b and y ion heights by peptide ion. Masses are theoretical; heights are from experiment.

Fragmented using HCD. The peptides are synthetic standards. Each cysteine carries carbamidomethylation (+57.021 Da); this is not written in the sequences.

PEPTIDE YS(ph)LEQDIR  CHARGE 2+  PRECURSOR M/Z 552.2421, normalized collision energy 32
175.119	18	y1
288.203	100	y2
331.069	5	b2
403.230	13	y3
531.289	35	y4
660.331	51	y5
773.415	22	y6
940.414	5	y7

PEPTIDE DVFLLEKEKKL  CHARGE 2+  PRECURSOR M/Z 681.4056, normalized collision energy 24
215.103	13	b2
260.197	27	y2
362.171	28	b3
388.292	14	y3
475.255	17	b4
500.824	9	y8(2+)
517.334	4	y4
574.358	41	y9(2+)
588.339	8	b5
615.858	100	b10(2+)
623.892	12	y10(2+)
645.429	8	y5
717.382	6	b6
774.472	13	y6
845.477	1	b7
887.556	20	y7
974.519	14	b8
1000.640	10	y8
1102.614	15	b9
1147.708	6	y9

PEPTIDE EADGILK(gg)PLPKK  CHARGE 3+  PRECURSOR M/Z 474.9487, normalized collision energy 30
147.113	9	y1
186.634	1	y3(2+)
201.087	3	b2
275.208	5	y2
291.702	9	y5(2+)
372.261	76	y3
373.135	2	b4
412.771	20	y6(2+)
469.313	34	y7(2+)
485.345	10	y4
486.219	2	b5
525.855	7	y8(2+)
554.366	10	y9(2+)
582.397	100	y5
599.304	1	b6
611.880	11	y10(2+)
647.398	3	y11(2+)
824.535	12	y6
937.619	12	y7

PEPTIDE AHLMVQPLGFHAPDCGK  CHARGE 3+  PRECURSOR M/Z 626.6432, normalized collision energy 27
147.113	6	y1
204.134	4	y2
209.103	100	b2
322.187	50	b3
324.145	2	y6(2+)
340.681	2	b6(2+)
364.165	18	y3
389.207	5	b7(2+)
392.674	15	y7(2+)
453.228	9	b4
466.208	5	y8(2+)
494.719	5	y9(2+)
552.296	13	b5
576.245	30	y5
599.787	43	y11(2+)
616.324	9	b11(2+)
647.282	21	y6
651.842	7	b12(2+)
663.817	10	y12(2+)
680.355	20	b6
713.351	23	y13(2+)
757.882	7	b14(2+)
778.871	56	y14(2+)
784.341	12	y7
835.413	84	y15(2+)
866.408	2	b16(2+)
931.409	5	y8
947.513	6	b9
988.431	20	y9
1094.582	10	b10
1101.515	2	y10
1198.567	44	y11

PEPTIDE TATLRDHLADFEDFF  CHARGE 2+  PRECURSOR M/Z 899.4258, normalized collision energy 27
166.086	2	y1
313.155	6	y2
454.751	2	b8(2+)
490.270	5	b9(2+)
543.325	1	b5
547.783	18	b10(2+)
557.224	1	y4
621.317	8	b11(2+)
658.352	3	b6
685.839	18	b12(2+)
704.293	2	y5
743.352	100	b13(2+)
795.411	8	b7
813.383	2	y13(2+)
816.886	26	b14(2+)
908.495	14	b8
979.532	9	b9
1094.559	9	b10
1241.627	3	b11
1370.670	2	b12
1485.697	3	b13

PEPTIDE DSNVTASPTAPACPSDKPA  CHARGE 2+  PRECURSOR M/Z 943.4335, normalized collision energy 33
187.108	21	y2
203.066	11	b2
315.203	10	y3
317.109	64	b3
416.178	35	b4
471.721	2	y9(2+)
507.240	3	y10(2+)
517.225	18	b5
606.290	6	y12(2+)
614.314	72	y6
649.806	3	y13(2+)
675.294	17	b7
774.345	18	y7
845.382	3	y8
942.435	100	y9
944.432	3	b10
1013.472	21	y10
1112.522	6	b12
1114.520	6	y11
1211.573	93	y12
1298.604	48	y13
1369.642	24	y14
1470.689	28	y15

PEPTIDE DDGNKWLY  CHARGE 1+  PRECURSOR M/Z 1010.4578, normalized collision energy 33
231.061	23	b2
288.083	20	b3
402.126	40	b4
530.221	23	b5
609.340	14	y4
716.300	100	b6
829.384	34	b7

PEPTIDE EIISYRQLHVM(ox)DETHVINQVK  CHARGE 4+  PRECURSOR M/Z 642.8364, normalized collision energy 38
147.113	80	y1
243.134	75	b2
246.181	36	y2
301.187	5	y5(2+)
374.240	15	y3
419.251	23	y7(2+)
469.775	7	y8(2+)
488.283	62	y4
570.812	31	b9(2+)
591.809	5	y10(2+)
601.367	100	y5
620.346	27	b10(2+)
623.637	14	b15(3+)
656.660	7	b16(3+)
693.864	6	b11(2+)
694.354	12	b17(3+)
700.435	78	y6
738.376	6	y18(3+)
751.377	26	b12(2+)
762.414	20	b6
776.071	6	y19(3+)
815.898	15	b13(2+)
837.494	19	y7
866.422	23	b14(2+)
890.473	16	b7
934.952	19	b15(2+)
938.542	6	y8
984.486	5	b16(2+)
1003.557	38	b8
1140.616	16	b9
1182.611	5	y10
1239.684	7	b10